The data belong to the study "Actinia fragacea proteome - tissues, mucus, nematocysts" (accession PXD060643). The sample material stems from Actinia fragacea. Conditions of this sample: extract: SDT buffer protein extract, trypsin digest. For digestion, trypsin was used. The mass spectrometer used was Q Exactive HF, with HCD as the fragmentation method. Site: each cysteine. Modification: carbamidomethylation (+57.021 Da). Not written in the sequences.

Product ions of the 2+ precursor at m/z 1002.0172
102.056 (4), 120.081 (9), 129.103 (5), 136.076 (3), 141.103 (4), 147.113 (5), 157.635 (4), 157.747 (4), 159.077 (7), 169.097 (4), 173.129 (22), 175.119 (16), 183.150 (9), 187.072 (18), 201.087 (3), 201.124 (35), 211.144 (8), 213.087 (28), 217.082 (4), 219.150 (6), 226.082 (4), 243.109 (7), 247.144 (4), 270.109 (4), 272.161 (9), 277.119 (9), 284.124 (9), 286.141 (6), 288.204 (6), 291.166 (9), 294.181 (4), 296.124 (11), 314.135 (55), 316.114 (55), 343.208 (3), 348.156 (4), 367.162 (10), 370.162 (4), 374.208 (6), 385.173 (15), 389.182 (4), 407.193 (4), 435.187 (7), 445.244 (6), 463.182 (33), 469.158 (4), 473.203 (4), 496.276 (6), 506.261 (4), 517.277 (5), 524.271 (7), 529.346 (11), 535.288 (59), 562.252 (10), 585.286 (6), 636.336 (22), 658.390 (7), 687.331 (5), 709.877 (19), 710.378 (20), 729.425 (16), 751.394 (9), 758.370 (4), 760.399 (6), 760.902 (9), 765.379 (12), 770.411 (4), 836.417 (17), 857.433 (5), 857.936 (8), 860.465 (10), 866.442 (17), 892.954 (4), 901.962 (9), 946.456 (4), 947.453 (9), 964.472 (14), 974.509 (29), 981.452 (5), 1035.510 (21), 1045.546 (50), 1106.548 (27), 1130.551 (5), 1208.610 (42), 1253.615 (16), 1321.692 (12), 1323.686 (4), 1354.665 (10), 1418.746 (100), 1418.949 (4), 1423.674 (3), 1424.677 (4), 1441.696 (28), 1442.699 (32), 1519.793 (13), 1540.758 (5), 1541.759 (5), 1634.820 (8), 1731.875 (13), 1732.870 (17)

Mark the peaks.
1418.746: y12+, 314.135: int. PDT, 1045.546: y9+, 1208.610: y10+, 201.124: b2+, 974.509: y8+, 173.129: a2+, 710.378: y12++ M+1, 709.877: y12++, 1732.870: y15+ M+1, 866.442: y15++, 175.119: y1+, 729.425: y6+, 385.173: int. APDT, 1731.875: y15+, 1519.793: y13+, 1321.692: y11+, 529.346: y4+, 296.124: int. PDT-H2O, 860.465: y7+, 272.161: b3+, 760.902: y13++ M+1, 284.124: int. APD, 901.962: y16++, 751.394: y13-H2O++, 857.936: y15-H2O++ M+1, 1634.820: y14+, 524.271: int. PDTPL, 658.390: y5+, 374.208: int. PLY, 760.399: y13++, 288.204: y2+, 585.286: b6+, 445.244: int. PLYA, 857.433: y15-H2O++, 687.331: int. PDTPLY, 892.954: y16-H2O++, 102.056: immonium E, 136.076: immonium Y

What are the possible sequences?
SIAPDTPLYANMAEQIIR
Probability correct: 99%
Probable co-eluting peptide: DAEFVSTFAAQAETPFGSK (2+), giving 147.113: y1+, 187.072: b2+, 291.166: y3+, 316.114: b3+, 463.182: b4+, 535.288: y5+, 562.252: b5+, 636.336: y6+, 765.379: y7+, 836.417: y8+, 964.472: y9+, 1035.510: y10+, 1106.548: y11+, 1253.615: y12+, 1354.665: y13+, 1441.696: y14+, 1540.758: y15+